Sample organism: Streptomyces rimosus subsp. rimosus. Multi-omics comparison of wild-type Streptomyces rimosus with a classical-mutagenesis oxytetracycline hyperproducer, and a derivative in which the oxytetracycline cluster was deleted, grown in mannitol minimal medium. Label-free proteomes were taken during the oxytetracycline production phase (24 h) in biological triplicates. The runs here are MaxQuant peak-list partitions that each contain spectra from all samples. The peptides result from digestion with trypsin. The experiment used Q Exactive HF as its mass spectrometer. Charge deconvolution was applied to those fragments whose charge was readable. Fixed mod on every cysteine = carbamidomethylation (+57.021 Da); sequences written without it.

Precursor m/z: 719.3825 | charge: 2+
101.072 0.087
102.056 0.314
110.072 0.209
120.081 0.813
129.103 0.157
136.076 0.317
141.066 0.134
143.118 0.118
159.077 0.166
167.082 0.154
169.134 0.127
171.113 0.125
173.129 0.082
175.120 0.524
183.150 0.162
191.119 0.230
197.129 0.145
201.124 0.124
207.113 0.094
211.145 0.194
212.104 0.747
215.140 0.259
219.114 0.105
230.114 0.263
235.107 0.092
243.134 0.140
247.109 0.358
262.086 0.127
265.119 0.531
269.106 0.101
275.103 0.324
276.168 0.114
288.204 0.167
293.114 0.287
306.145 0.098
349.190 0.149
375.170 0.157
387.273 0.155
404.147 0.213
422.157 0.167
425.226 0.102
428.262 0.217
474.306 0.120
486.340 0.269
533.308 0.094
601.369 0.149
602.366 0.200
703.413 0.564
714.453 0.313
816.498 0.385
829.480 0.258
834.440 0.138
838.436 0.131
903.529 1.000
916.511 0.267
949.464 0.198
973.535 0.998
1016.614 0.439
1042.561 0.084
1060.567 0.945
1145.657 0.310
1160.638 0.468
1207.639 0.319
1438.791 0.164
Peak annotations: y1 +R at 175.12, y2 +L at 288.20, y3 +V at 387.27, y4 +S at 474.31, y5 +Q at 602.37, y6 +T at 703.41, y7 +L at 816.50, y8 +S at 903.53, y9 +L at 1016.61, y10 +E at 1145.66, b2 +EY at 293.11, b3 +E at 422.16, b2-H2O at 275.10, b3-H2O at 404.15, a1 at 102.06, a2 at 265.12, Q immonium at 101.07, Y immonium at 136.08
Ranking:
  EYELSLTQSVLR (prob. 0.99)
Mods: none
Molecular formula: C63H104N16O22
Precursor error: -0.5 ppm
Intensity explained: 36%
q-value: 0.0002
Organism: Streptomyces rimosus
Neutral mass: 1436.750 Da
Residues whose order the peaks leave open: E1-Y2